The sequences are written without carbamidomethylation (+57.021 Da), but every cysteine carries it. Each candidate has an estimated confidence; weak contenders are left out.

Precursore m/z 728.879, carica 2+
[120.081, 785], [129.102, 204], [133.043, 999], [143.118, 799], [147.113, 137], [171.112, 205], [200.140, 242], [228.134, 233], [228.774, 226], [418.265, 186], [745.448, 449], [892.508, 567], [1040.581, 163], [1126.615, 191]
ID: GICSFFVEVTGIK
Probability: 99%
Calculated mass: 1455.7432 Da
Cleavages seen: 6 of 12
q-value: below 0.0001
Protein: Peptidase M20 dimerisation domain-containing protein (pes-9, O18000)
Protein positions: 212-224
Observed mass: 1455.743 Da
Peak assignments:
imm(F): 120.081
y1-H2O: 129.102
imm(C(cam)): 133.043
a2: 143.118
y1: 147.113
b2: 171.112
y4: 418.265
y7: 745.448
y8: 892.508
y10: 1126.615

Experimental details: The analysed material came from Caenorhabditis elegans. Young adult worms sonicated in PTS buffer; biotinylated proteins enriched on streptavidin agarose; reduced, alkylated, trypsin digested, detergent removed, C18 desalted. Experimental condition: material: whole animals, neuronal proteins labelled by TurboID; genotype: pan-neuronal pkc-1(A160E) gain of function; pan-neuronal TurboID; time: young adult; extract: streptavidin-enriched proteins, total peptides. Cleaved with trypsin. Tandem mass spectra were obtained on Q Exactive HF by means of HCD fragmentation.